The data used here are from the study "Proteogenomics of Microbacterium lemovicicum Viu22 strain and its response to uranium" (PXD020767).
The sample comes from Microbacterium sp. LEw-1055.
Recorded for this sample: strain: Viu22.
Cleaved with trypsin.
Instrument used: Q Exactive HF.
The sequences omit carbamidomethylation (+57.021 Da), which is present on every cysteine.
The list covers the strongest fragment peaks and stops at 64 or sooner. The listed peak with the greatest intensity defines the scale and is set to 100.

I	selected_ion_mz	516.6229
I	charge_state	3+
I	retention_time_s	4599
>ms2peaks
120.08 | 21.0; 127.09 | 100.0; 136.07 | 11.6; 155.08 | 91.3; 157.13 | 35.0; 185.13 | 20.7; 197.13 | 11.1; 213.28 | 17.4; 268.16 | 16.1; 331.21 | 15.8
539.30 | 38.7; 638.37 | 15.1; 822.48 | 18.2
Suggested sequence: GPLIDTEALVAHVGR (prob. 0.90)
Calculated monoisotopic mass: 1546.8467 Da
Precursor error: +0.1 ppm
Bonds covered: 6 of 14
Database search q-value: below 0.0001
Precursor neutral mass: 1546.847 Da
Order not fixed by the main ion series: G1-P2, I4-E7, A8-L9, A11-H12, V13-R15
Fragment matches: a2 = 127.09, b2 = 155.08, y5 = 539.30, int. AL-CO = 157.13, int. AL = 185.13, y8 = 822.48, b3 = 268.16, y3 = 331.21, y6 = 638.37